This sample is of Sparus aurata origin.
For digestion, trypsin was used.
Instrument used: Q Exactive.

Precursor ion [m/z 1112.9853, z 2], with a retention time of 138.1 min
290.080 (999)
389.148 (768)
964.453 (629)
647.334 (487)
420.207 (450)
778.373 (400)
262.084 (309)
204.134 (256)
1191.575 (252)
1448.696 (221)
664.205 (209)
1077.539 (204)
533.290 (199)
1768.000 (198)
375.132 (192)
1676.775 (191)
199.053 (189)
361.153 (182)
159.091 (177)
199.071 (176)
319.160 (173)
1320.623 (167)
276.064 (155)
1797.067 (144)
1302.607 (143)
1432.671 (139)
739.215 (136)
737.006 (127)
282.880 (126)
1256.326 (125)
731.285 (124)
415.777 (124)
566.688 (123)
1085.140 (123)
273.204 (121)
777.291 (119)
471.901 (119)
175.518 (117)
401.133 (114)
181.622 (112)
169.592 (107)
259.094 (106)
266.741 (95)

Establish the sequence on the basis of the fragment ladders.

Taking the precursor at m/z 1112.9853 with its charge of 2+, we get a neutral mass of 2223.956 Da.

y series read C-terminus first; origin at water plus a proton (19.018):
y2 204.134: +185.116 = tentatively G + K, order unknown
y3 319.160: +115.026 = D
y4 420.207: +101.047 = T
y5 533.290: +113.083 = L/I
y6 647.334: +114.044 = N
y7 778.373: +131.039 = M
y8 964.453: +186.080 = W
y9 1077.539: +113.086 = L/I
y10 1191.575: +114.036 = N
y11 1320.623: +129.048 = E
y 1676.775: +356.152 = a stretch that the mass alone does not identify
Final y -> MH+: 548.19 = a stretch that the mass alone does not identify

b series | from N-terminus | start H+ (1.007):
b2 290.080: +289.073 = tentatively C(+57.02) + E, order unknown
b3 389.148: +99.068 = V
b5 664.205: +275.057 = tentatively C(+57.02) + D, order unknown
b6 777.291: +113.086 = L/I

From b 389.148, y 1676.775 and the neutral mass: 160.05 = C(+57.02)
From b 664.205, y 1676.775 and the neutral mass: 115.01 = D
From b 777.291, y 1320.623 and the neutral mass: 128.06 = Q

From these steps alone: [gap 289.073]VC(cam)DLQENLWMNLTD[gap 185.116]. Leu and Ile weigh the same, so both are written L.

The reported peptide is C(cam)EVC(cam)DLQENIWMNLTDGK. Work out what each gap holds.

Gap 289.073 -> C(cam)E (289.073)
Gap 185.116 -> GK (185.116)
Whole peptide: calculated 2223.960 Da, measured 2223.956.

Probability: 99%
Peak labels:
y2	204.134
y3	319.160
y4	420.207
y5	533.290
y6	647.334
y7	778.373
y8	964.453
y9	1077.539
y10	1191.575
y11	1320.623
y14	1676.775
b2	290.080
b3	389.148
b5	664.205
b6	777.291
y11-H2O	1302.607
a2	262.084
a3	361.153
internal C(cam)D	276.064
internal VC(cam)D	375.132
immonium W	159.091